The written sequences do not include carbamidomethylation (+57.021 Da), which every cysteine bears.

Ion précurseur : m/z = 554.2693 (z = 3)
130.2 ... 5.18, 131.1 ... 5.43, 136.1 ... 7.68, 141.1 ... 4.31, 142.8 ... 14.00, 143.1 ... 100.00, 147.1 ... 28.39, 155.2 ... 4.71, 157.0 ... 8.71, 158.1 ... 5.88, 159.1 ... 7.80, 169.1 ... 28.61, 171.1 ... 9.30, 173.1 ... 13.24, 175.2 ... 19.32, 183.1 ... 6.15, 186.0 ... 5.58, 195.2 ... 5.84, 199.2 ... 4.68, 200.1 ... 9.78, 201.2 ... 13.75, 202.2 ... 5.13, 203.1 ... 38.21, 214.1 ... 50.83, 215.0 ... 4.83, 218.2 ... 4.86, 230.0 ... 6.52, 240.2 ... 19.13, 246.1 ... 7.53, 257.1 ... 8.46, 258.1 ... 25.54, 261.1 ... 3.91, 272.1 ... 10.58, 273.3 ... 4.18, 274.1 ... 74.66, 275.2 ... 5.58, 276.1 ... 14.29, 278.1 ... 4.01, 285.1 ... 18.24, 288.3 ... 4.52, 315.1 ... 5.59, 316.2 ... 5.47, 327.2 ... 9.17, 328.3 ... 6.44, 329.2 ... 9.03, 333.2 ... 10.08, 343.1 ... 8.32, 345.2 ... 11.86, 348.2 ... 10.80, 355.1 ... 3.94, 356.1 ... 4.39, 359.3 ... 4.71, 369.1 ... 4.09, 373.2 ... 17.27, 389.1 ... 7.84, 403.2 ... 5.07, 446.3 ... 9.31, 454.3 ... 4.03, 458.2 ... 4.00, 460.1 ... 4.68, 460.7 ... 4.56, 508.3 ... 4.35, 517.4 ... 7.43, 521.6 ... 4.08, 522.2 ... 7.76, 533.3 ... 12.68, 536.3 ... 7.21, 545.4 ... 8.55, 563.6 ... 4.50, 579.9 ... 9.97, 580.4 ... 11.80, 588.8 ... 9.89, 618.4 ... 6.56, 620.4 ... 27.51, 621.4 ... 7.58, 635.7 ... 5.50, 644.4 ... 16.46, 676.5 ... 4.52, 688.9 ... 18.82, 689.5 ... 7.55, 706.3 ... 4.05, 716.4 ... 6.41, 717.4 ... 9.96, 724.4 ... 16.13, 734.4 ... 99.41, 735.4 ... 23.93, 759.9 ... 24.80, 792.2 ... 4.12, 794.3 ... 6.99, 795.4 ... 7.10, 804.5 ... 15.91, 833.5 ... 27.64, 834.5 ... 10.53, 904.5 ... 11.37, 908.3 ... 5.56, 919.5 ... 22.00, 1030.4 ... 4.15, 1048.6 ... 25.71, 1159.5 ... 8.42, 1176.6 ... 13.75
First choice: AAAAAEQEDDATKIEK
Reliability: 99%
Chemical formula: C68H113N19O29
Error: -5.5 ppm
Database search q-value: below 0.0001
Protein match: E1 ubiquitin-activating enzyme (AB1Y20_007179, A0AB34IWQ4)
Position in protein: 838-853
Taxon: Prymnesium parvum
Annotation: 147.1 = y1 | 276.1 = y2 | 195.2 = y3++ | 517.4 = y4 | 618.4 = y5 | 689.5 = y6 | 345.2 = y6++ | 804.5 = y7 | 919.5 = y8 | 1048.6 = y9 | 1176.6 = y10 | 588.8 = y10++ | 688.9 = y12++ | 759.9 = y14++ | 795.4 = y15++ | 143.1 = b2 | 214.1 = b3 | 285.1 = b4 | 356.1 = b5 | 522.2 = b11++ | 258.1 = y2-H2O | 579.9 = y10-H2O++ | 644.4 = y11-H2O++ | 724.4 = y13++ or b8-H2O

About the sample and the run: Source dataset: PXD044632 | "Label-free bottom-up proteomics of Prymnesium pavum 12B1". The sample analysed here came from Prymnesium parvum. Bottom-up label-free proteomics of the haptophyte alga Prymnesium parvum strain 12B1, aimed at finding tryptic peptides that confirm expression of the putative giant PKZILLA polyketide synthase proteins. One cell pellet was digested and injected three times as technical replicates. Recorded for this sample: strain: 12B1; material: lyophilized cell pellet; extract: tryptic peptides (urea/SDS lysate). Digestion was done with trypsin. Spectra from Orbitrap Fusion, fragmentation method HCD. Expect fragment mass errors of up to 0.5 m/z.